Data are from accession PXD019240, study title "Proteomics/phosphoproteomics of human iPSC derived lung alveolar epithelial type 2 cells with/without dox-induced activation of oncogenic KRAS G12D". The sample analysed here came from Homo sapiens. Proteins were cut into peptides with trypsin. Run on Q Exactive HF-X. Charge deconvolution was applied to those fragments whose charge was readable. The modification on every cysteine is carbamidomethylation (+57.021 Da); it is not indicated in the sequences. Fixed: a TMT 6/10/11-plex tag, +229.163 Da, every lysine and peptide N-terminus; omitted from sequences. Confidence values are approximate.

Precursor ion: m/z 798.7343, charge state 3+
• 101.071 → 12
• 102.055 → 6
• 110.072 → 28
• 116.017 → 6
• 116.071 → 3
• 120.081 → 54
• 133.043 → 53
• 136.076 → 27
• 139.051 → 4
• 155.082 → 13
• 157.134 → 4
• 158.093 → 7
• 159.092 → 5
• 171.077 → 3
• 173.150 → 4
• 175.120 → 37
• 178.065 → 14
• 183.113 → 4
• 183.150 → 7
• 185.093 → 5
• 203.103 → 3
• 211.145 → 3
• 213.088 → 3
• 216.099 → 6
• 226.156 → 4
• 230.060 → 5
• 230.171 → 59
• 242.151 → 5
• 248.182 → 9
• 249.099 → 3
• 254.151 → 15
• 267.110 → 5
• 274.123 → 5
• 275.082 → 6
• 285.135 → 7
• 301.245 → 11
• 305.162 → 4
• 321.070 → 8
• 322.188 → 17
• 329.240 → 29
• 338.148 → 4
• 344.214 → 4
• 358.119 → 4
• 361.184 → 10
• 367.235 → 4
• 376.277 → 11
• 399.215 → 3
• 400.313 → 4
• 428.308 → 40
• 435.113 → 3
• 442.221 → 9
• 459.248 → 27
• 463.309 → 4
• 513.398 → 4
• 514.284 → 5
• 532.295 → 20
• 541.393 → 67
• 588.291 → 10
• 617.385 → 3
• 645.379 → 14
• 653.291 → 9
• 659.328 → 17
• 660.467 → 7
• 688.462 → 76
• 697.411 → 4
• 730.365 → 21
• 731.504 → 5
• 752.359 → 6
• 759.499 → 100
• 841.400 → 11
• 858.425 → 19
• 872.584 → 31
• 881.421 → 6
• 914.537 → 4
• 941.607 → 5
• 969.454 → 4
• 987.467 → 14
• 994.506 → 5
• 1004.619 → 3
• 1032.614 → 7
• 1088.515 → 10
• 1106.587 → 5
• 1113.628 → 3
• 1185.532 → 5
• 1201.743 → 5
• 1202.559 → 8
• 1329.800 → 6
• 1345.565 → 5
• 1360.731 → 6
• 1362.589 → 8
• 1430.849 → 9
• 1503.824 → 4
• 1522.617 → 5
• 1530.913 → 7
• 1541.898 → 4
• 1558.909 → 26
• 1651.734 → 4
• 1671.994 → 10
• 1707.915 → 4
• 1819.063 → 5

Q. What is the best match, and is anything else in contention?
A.
  VVLFALCCNTEQAAEHFR | very strong, 99%

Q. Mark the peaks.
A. 101.071 Imm-Q | 102.055 Imm-E | 110.072 Imm-H | 120.081 Imm-F | 133.043 Imm-C(cam) | 158.093 y1-NH3 | 175.120 y1 | 216.099 internal NT | 230.171 tag ion | 249.099 internal EH-H2O | 267.110 internal EH | 274.123 internal LC | 275.082 internal CN | 285.135 internal HF | 301.245 a1 | 305.162 y2-NH3 | 321.070 internal CC | 322.188 y2 | 329.240 b1 | 338.148 internal AEH | 400.313 a2 | 428.308 b2 | 435.113 internal CCN | 442.221 y3-NH3 | 459.248 y3 | 513.398 a3 | 541.393 b3 | 588.291 y4 | 659.328 y5 | 660.467 a4 | 688.462 b4 | 730.365 y6 | 731.504 a5 | 759.499 b5 | 841.400 y7-NH3 | 858.425 y7 | 872.584 b6 | 969.454 y8-H2O | 987.467 y8 | 1004.619 a7 | 1032.614 b7 | 1088.515 y9 | 1185.532 y10-NH3 | 1202.559 y10 | 1345.565 y11-NH3 | 1362.589 y11 | 1522.617 y12

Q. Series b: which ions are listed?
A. b1, b2, b3, b4, b5, b6 and b7.

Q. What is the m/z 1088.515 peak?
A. m/z 1088.515 corresponds to y9, i.e. the last 9 residues (TEQAAEHFR), charge 1+.

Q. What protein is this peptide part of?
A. Pogo transposable element with ZNF domain (POGZ, Q7Z3K3), residues 980 to 997.